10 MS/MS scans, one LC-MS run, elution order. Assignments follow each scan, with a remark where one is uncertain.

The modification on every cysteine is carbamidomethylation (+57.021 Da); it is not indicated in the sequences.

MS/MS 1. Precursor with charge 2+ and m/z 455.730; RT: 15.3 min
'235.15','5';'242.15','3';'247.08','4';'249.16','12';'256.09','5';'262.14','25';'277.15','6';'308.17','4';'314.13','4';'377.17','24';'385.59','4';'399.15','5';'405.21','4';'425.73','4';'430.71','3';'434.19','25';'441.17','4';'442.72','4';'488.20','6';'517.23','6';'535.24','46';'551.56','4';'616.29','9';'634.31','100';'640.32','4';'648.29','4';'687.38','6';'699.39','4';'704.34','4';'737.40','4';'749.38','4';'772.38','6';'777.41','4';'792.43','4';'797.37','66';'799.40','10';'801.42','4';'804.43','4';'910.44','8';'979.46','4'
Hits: {"IYGSDIDK": "uncertain"}
Interpreted peaks: 262.14 y2; 634.31 y6; 797.37 y7; 277.15 b2; 616.29 y6-H2O; 249.16 a2

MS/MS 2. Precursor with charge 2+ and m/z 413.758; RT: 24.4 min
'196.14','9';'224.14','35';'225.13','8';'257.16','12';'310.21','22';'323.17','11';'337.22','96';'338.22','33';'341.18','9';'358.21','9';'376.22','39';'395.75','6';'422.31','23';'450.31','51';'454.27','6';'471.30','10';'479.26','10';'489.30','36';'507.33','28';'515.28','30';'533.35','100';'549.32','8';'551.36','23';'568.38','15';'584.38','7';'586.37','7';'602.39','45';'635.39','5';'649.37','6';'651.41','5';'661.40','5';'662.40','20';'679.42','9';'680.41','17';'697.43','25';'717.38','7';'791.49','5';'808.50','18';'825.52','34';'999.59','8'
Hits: unknown

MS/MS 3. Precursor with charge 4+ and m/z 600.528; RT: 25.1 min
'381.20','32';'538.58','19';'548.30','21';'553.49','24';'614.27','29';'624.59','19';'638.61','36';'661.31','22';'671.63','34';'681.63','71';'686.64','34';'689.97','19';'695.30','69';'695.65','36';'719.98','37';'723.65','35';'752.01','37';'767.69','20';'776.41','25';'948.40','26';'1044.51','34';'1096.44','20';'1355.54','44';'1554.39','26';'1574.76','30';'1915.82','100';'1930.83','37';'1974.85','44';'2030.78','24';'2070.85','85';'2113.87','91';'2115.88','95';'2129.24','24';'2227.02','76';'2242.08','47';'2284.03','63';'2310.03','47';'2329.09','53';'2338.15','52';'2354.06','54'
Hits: unknown

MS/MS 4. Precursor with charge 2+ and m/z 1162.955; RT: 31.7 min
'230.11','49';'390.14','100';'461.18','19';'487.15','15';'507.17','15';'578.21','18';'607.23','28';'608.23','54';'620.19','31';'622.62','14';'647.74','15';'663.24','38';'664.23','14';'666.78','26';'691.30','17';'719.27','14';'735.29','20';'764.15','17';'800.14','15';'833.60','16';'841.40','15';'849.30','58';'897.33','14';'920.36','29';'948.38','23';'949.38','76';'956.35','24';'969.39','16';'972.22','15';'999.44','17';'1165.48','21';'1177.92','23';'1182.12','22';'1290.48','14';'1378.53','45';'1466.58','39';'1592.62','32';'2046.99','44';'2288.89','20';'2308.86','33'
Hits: no confident match

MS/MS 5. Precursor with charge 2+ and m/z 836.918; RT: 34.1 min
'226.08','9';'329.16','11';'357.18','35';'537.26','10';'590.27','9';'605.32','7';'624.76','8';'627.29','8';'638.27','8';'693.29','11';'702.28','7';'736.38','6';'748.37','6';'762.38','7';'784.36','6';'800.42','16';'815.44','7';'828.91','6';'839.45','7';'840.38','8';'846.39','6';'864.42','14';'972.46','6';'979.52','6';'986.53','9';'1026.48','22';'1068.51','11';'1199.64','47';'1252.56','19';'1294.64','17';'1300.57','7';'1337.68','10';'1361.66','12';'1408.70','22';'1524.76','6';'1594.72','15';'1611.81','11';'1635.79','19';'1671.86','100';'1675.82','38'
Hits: not identified

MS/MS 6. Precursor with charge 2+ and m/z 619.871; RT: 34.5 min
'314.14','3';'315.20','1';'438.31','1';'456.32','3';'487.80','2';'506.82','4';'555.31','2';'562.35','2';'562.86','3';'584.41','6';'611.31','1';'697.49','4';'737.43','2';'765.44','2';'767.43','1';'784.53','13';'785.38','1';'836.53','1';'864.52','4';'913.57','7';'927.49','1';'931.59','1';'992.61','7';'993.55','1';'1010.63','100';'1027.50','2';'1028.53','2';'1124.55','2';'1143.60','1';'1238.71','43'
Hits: no peptide assigned

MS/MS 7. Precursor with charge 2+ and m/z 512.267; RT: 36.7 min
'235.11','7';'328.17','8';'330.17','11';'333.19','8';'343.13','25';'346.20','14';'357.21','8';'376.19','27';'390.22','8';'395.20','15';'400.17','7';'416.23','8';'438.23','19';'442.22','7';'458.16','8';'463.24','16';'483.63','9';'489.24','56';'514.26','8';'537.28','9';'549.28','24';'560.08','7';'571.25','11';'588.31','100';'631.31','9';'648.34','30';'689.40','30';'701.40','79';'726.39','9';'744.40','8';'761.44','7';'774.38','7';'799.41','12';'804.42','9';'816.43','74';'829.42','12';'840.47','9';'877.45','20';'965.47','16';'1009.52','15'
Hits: unidentified

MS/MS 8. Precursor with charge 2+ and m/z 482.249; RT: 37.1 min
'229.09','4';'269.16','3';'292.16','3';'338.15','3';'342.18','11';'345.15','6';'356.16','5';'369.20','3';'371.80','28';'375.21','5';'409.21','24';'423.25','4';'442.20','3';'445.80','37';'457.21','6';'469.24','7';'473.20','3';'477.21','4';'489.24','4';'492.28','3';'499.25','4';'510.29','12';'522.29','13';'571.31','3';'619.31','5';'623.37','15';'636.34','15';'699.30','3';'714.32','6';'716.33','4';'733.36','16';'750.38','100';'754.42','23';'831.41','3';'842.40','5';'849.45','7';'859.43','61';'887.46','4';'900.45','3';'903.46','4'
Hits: no confident match

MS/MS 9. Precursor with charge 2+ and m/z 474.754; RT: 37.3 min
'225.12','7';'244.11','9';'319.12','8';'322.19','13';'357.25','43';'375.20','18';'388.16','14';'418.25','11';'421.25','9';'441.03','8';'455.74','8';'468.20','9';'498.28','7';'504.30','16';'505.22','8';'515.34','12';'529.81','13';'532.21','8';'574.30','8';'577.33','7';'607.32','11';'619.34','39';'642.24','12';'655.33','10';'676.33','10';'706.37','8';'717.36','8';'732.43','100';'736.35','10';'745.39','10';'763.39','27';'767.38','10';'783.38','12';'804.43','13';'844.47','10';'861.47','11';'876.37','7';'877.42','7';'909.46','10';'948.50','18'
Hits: {"SELDFPLK": "favoured"}
Interpreted peaks: 357.25 y3; 619.34 y5; 732.43 y6; 861.47 y7; 948.50 parent

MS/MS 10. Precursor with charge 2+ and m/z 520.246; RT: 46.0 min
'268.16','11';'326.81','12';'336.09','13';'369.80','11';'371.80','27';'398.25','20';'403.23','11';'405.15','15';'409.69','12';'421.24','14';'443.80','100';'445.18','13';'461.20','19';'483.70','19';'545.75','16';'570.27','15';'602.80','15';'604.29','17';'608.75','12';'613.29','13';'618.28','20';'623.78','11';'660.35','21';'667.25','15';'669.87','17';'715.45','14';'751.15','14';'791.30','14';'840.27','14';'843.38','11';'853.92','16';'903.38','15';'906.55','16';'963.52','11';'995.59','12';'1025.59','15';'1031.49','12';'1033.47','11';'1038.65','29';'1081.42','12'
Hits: none found

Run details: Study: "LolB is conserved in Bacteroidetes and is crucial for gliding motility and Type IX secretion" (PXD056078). Material from Flavobacterium johnsoniae was analysed. Membranes pelleted by ultracentrifugation, inner membrane solubilized with N-lauroylsarcosine; FASP trypsin digestion; nanoElute2 60 min gradient, C18 25 cm column; timsTOF Pro PASEF; PEAKS label-free quantification. Digestion: trypsin. Spectra from timsTOF Pro.